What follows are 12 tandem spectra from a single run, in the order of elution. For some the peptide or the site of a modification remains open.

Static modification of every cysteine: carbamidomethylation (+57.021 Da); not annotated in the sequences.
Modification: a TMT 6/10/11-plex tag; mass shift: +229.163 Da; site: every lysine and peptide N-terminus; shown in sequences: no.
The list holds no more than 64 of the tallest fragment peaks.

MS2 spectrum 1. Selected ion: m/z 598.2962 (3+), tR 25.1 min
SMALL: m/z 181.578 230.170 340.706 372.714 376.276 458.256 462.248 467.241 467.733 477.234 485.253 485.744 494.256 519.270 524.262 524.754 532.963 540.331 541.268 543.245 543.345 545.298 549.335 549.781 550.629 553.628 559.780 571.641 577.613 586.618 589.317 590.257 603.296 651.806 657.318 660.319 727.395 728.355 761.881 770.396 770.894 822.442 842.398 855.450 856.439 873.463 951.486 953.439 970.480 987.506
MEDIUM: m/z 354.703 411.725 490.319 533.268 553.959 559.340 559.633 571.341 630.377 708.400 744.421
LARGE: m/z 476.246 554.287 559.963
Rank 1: NNLHNENAS(ph)NK (prob. 0.99)
Chemical formula: C65[13C]8H120N21[15N]2O27P
Fragment ions: cleaved tag 230.170, b4^2 354.703, y5-H3PO4^2 372.714, y1 376.276, b5^2 411.725, b2 458.256, b6-H2O^2 467.241, b6-NH3^2 467.733, b6^2 476.246, y2 490.319, y7-H3PO4^2 494.256, b7-H2O^2 524.262, b7-NH3^2 524.754, b7^2 533.268, y7^2 543.245, a3 543.345, y3-H3PO4 559.340, b8-H2O^2 559.780, b3 571.341, b9-H3PO4^2 603.296, y4-H3PO4 630.377, y3 657.318, b10-H3PO4^2 660.319, b4 708.400, y4 728.355, y5-H3PO4 744.421, b5 822.442, y5 842.398, y6-H3PO4 873.463, b6 951.486, y7-H3PO4 987.506

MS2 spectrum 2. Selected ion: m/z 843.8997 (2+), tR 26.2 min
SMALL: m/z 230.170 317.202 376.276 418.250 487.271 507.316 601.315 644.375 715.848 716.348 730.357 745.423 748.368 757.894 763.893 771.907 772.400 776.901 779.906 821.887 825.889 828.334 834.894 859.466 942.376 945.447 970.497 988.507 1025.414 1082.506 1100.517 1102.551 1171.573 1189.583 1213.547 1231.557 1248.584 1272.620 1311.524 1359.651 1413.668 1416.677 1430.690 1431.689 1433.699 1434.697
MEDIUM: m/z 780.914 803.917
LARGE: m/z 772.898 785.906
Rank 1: STS(ph)NENTHMK (prob. 0.95)
Chemical formula: C60[13C]8H114N17[15N]2O26PS
Fragment ions: cleaved tag 230.170, b1 317.202, y1 376.276, b2 418.250, b3-H3PO4 487.271, y2 507.316, b4-H3PO4 601.315, y3 644.375, b5-H3PO4 730.357, y4 745.423, b5 828.334, prec-H2O^2 834.894, y5 859.466, b6 942.376, b7-H3PO4 945.447, y6-H2O 970.497, y6 988.507, b7-H2O 1025.414, b8-H3PO4 1082.506, y7 1102.551, y8-H3PO4 1171.573, b9-H3PO4 1213.547, y9-H3PO4 1272.620, b9 1311.524

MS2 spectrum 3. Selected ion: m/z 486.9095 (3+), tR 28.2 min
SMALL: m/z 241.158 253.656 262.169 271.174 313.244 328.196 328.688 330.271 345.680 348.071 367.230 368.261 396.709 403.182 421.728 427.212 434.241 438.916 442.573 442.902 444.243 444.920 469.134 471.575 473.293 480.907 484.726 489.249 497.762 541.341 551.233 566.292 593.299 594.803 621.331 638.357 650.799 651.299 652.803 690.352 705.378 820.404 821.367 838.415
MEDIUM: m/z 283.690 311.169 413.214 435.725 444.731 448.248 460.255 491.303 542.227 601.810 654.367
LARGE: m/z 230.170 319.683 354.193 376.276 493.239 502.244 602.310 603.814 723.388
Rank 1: HRDS(ph)YDK (prob. 0.99)
Chemical formula: C54[13C]8H98N15[15N]2O21P
Fragment ions: cleaved tag 230.170, b2-NH3^2 253.656, b2^2 262.169, b3-NH3^2 311.169, b3^2 319.683, b4-H3PO4^2 354.193, b1 367.230, y1 376.276, b4^2 403.182, b5-H3PO4^2 435.725, y2-H2O 473.293, prec-H2O^3 480.907, y2 491.303, b6-H3PO4^2 493.239, y6-H3PO4^2 497.762, b6^2 542.227, b3-NH3 621.331, b3 638.357, y3 654.367, y4-H3PO4 723.388, y4 821.367, y5-H3PO4 838.415

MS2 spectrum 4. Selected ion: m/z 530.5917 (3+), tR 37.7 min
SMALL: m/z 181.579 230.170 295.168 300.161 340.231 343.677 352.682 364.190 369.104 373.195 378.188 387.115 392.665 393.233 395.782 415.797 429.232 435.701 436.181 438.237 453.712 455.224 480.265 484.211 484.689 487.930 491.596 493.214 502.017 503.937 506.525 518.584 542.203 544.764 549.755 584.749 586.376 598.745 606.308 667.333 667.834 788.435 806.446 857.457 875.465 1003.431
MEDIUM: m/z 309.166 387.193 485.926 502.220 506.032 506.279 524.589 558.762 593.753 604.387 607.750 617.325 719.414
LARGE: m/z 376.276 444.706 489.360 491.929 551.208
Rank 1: YSHS(ph)SDDIK (prob. 0.95)
Chemical formula: C60[13C]8H107N14[15N]2O25P
Fragment ions: cleaved tag 230.170, b3-H2O^2 300.161, b3^2 309.166, b4-H3PO4^2 343.677, y1 376.276, b5-H3PO4^2 387.193, b4^2 392.665, b1 393.233, b5^2 436.181, y6-H3PO4^2 438.237, b6-H3PO4^2 444.706, b2 480.265, b6-H2O^2 484.689, y2 489.360, b7-H3PO4^2 502.220, prec-H2O^3 524.589, b7-H2O^2 542.203, b7^2 551.208, b8-H3PO4^2 558.762, y3-H2O 586.376, b8-H2O^2 598.745, y3 604.387, b8^2 607.750, b3 617.325, y4 719.414, y5-H2O 788.435, y5 806.446, y6-H3PO4 875.465, b7-H3PO4 1003.431

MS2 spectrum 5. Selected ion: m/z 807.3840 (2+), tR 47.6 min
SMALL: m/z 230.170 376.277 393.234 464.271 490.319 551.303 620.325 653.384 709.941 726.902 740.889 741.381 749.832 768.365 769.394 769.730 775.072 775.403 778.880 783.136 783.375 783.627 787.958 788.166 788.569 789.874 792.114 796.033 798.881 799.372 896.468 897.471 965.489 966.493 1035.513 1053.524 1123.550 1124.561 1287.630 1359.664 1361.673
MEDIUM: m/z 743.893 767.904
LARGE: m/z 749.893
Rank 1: YASS(ph)NEYNK (prob. 0.90)
Chemical formula: C62[13C]8H107N14[15N]2O25P
Fragment ions: cleaved tag 230.170, y1 376.277, b1 393.234, b2 464.271, y2 490.319, b3 551.303, b4-H3PO4 620.325, y3 653.384, y5 896.468, y6-H3PO4 965.489, y8-H3PO4 1123.550

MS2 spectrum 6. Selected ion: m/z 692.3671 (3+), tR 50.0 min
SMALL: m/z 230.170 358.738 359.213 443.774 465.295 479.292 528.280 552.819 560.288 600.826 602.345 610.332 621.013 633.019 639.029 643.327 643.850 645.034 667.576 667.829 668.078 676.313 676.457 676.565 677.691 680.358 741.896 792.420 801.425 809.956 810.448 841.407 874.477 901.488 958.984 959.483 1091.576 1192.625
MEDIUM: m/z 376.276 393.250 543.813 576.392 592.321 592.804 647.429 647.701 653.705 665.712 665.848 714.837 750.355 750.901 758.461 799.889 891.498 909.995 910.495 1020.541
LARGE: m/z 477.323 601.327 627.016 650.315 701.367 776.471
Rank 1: EKS(ph)TAEDEAVTK (prob. 0.99)
Chemical formula: C77[13C]12H151N17[15N]3O33P
Fragment ions: cleaved tag 230.170, b2^2 358.738, b1 359.213, y1 376.276, b3-H3PO4^2 393.250, b4-H3PO4^2 443.774, y2 477.323, b5-H3PO4^2 479.292, b5^2 528.280, b6-H3PO4^2 543.813, y3 576.392, b6^2 592.804, b7-H3PO4^2 601.327, y4 647.429, b7^2 650.315, b8-H3PO4^2 665.848, b9-H3PO4^2 701.367, b8^2 714.837, b9^2 750.355, b10-H3PO4^2 750.901, y5-H2O 758.461, y5 776.471, b10^2 799.889, b11-H3PO4^2 801.425, y11-H3PO4^2 809.956, b11-H2O^2 841.407, y6-NH3 874.477, y6 891.498, y7 1020.541, y8 1091.576, y9 1192.625

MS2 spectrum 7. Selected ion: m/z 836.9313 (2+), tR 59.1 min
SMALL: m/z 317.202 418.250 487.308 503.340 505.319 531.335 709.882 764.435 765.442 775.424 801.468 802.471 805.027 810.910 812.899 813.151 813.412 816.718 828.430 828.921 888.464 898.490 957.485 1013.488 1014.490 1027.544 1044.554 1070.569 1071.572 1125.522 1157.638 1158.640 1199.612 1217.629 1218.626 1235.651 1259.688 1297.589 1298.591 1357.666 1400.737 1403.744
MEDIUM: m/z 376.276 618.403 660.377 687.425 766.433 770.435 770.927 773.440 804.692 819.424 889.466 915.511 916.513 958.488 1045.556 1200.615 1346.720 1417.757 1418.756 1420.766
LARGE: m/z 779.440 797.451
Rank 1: STLENNS(ph)LEK (prob. 0.99)
Chemical formula: C62[13C]8H120N15[15N]2O27P
Fragment ions: b1 317.202, y1 376.276, b2 418.250, y2-H2O 487.308, a3 503.340, y2 505.319, b3 531.335, y3 618.403, b4 660.377, y4-H3PO4 687.425, y5-H3PO4 801.468, b6 888.464, y6-H3PO4 915.511, b7-H3PO4 957.485, y6 1013.488, y7-H3PO4 1044.554, b8-H3PO4 1070.569, y8-H3PO4 1157.638, b9-H3PO4 1199.612, b9 1297.589

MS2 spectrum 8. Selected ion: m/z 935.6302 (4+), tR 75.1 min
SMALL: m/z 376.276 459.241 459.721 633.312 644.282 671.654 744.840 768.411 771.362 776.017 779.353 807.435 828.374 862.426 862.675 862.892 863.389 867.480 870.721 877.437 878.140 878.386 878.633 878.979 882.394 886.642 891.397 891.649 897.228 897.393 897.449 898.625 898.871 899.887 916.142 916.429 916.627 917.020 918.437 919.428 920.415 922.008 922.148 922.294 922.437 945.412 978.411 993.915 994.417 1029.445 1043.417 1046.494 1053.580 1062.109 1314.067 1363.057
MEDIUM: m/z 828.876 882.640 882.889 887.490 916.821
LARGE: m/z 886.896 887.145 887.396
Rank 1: NDFYCRNNLNDS(ph)FDS(ph)LNNNDNNNMNRR (prob. 0.60)
Fragment ions: b2 459.241, y7^2 459.721, y12^2 744.840, y13-H3PO4^2 779.353, b11^2 828.374, b11^2+i 828.876, b12-H3PO4^2 862.892, b12-H3PO4^2+i 863.389, y7 918.437

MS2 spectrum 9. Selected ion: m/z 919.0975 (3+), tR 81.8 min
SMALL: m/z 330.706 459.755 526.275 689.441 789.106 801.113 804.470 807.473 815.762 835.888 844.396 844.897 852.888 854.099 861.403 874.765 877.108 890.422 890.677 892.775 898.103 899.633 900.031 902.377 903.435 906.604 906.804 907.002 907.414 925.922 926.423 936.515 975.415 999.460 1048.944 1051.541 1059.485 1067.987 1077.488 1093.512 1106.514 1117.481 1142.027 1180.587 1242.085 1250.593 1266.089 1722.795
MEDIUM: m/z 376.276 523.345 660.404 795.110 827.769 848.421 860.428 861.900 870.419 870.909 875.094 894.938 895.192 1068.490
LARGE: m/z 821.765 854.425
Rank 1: SRSS(ph)NNIYTNEEDEFHFK (prob. 0.40) / SRS(ph)SNNIYTNEEDEFHFK (prob. 0.40) / S(ph)RSSNNIYTNEEDEFHFK (prob. 0.10)
Fragment ions (first sequence): y3^2 330.706, y1 376.276, y5-H2O^2 459.755, y2 523.345, y6^2 526.275, y3 660.404, y4 807.473, y11-NH3^2 835.888, y11^2 844.396, y11^2+i 844.897, b13-H3PO4^2 861.403, b13-H3PO4^2+i 861.900, b14-H3PO4^2 925.922, b14-H3PO4^2+i 926.423, y5 936.515, b15-H3PO4^2 999.460, y6 1051.541, b16-H3PO4^2 1067.987, y7 1180.587

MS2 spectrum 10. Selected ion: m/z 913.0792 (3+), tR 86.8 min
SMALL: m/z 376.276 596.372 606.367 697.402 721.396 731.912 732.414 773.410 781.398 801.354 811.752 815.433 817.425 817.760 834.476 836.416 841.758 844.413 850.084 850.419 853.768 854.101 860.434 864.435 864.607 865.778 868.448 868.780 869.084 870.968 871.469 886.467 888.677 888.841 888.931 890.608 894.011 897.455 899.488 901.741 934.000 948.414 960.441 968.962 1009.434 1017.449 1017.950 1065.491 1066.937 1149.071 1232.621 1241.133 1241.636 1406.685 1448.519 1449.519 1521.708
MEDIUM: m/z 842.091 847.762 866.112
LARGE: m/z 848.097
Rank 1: NNNCS(ph)FMS(ph)SDKLDTEK (prob. 0.80) / NNNCS(ph)FMSS(ph)DKLDTEK (prob. 0.10)
Fragment ions (first sequence): y1 376.276, y6^2 596.372, y3 606.367, y8^2 697.402, y4 721.396, y9-H3PO4^2 731.912, y9-H3PO4^2+i 732.414, b5-H3PO4 801.354, y5 834.476, y11-H3PO4^2 870.968, y11-H3PO4^2+i 871.469, b6-H3PO4 948.414, b13-H3PO4^2 1017.449, b13-H3PO4^2+i 1017.950, b10-H3PO4 1448.519, b10-H3PO4+i 1449.519

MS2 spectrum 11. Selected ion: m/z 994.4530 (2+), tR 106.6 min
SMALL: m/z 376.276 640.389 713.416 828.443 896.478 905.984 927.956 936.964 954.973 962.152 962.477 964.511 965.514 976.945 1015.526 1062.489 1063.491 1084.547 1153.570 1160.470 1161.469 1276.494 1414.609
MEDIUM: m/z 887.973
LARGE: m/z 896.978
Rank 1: QNIQDWS(ph)S(ph)YTK (prob. 0.85)
Chemical formula: C76[13C]8H130N18[15N]2O31P2
Fragment ions: y1 376.276, y3 640.389, b4 713.416, b5 828.443, y6-H3PO4 1062.489, y6-H3PO4+i 1063.491, y6 1160.470, y6+i 1161.469

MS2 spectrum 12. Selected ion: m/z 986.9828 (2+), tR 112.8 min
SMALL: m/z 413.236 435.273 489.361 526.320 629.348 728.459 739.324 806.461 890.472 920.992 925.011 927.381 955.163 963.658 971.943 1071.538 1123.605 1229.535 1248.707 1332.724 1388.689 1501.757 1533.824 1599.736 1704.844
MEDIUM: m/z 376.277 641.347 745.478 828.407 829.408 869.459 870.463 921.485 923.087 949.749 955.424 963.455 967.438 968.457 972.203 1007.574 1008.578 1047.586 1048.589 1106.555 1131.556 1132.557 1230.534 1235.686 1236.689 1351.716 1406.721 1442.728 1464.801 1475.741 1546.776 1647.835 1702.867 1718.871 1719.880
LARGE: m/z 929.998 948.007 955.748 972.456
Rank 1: TAS(ph)QNDIEQIEFLR (prob. 0.35) / T(ph)ASQNDIEQIEFLR (prob. 0.25)
Fragment ions (first sequence): y3 435.273, b6-H3PO4 828.407, y8 1047.586

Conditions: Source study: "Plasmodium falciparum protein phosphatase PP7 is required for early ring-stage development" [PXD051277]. Origin (species): Plasmodium falciparum 3D7. The sample: strain: 3D7 DiCre PP7-HA:loxP; material: schizonts (saponin-lysed parasite pellet); medium: RPMI 1640 with Albumax II in human erythrocytes; extract: SMOAC phosphopeptide enrichment, basic reversed-phase fractionation; tmt channels: vehicle (DMSO) vs rapamycin-induced PP7 disruption, 5 each; fraction: fraction 4. Cleavage enzyme: trypsin. Fragment spectra were generated by CID and measured on Orbitrap Eclipse.